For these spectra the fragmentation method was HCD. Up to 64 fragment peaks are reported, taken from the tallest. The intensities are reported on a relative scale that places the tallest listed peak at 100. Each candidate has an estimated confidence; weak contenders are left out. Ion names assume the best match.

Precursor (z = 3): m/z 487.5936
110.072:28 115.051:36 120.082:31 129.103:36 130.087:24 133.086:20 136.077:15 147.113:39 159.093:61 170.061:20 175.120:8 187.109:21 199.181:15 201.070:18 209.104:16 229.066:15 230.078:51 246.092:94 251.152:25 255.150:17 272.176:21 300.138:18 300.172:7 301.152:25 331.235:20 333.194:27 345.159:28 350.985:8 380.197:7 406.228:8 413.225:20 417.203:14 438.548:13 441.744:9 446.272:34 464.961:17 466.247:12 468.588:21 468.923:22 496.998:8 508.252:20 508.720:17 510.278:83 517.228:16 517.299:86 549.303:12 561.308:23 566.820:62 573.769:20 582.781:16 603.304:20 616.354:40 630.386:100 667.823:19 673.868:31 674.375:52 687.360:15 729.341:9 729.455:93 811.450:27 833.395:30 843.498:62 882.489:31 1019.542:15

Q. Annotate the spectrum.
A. 110.072 = H immonium, 115.051 = b2, 129.103 = y1-H2O, 130.087 = y1-NH3, 147.113 = y1, 159.093 = W immonium, 230.078 = b3, 333.194 = y2, 406.228 = y6(2+), 441.744 = y7(2+), 468.588 = y12(3+), 468.923 = y12(3+)+i, 508.252 = b10(2+), 510.278 = y8(2+), 561.308 = y4, 566.820 = y9(2+), 616.354 = y10(2+), 673.868 = y11(2+), 811.450 = y6, 882.489 = y7, 1019.542 = y8

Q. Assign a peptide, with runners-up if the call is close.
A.
1) GGDVLHAHLDIWK, probability 0.99